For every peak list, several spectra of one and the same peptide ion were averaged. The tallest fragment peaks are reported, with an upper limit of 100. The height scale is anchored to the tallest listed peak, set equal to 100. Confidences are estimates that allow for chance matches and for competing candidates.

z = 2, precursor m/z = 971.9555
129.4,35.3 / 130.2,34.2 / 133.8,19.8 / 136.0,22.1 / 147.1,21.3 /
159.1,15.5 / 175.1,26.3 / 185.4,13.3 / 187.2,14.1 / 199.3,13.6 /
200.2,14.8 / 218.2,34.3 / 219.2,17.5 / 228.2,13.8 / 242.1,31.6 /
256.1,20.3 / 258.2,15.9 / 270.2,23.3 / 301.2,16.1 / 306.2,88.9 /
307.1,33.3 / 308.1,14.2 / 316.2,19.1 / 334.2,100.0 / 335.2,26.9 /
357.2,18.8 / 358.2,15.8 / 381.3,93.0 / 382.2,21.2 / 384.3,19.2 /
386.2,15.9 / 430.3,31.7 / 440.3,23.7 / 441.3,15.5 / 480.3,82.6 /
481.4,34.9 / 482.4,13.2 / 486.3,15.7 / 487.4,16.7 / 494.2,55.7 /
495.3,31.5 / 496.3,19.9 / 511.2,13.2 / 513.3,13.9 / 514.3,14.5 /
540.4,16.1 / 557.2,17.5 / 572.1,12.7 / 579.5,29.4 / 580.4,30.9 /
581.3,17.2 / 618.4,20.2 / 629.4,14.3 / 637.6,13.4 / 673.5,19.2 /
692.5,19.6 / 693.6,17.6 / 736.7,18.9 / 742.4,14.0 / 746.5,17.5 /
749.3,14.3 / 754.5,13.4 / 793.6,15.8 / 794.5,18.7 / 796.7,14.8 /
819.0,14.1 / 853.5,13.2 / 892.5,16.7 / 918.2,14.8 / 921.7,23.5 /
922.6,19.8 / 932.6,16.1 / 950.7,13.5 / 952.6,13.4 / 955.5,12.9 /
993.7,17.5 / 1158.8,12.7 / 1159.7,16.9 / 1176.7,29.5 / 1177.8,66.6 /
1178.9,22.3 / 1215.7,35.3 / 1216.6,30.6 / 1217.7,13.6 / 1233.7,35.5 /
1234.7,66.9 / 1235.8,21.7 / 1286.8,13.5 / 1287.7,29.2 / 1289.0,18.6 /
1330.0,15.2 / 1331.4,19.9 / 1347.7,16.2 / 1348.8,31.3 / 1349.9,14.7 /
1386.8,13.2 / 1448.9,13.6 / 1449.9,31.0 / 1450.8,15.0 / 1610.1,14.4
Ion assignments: 136.0 imm(Y), 147.1 y1, 159.1 imm(W), 200.2 y2-H2O, 218.2 y2, 306.2 a2, 316.2 b2-H2O, 334.2 b2, 381.3 y3, 382.2 y3 isotope, 480.3 y4, 481.4 y4 isotope, 494.2 b3, 579.5 y5, 692.5 y6, 749.3 b6-NH3, 793.6 y7, 993.7 y9, 1159.7 y11-H2O, 1177.8 y11, 1178.9 y11 isotope, 1234.7 y12, 1235.8 y12 isotope, 1347.7 b12-NH3, 1348.8 y13, 1349.9 y13 isotope, 1449.9 y14, 1450.8 y14 isotope
Peptide: M[+15.9949]WC[+57.0215]TNGPSAQ[+0.9840]TLVVYAK
Match confidence: low, 50%
Lower-ranked matches: M[+15.9949]WC[+57.0215]TN[+0.9840]GPSAQTLVVYAK (low, 40%); MW[+15.9949]C[+57.0215]TNGPSAQ[+0.9840]TLVVYAK (very low, 5%)
Positional isomers that this scan does not fully resolve.

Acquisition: Taxonomy: Zea mays. Fragmentation method: HCD. Fragments were measured at unit resolution, so match them within 0.5 m/z.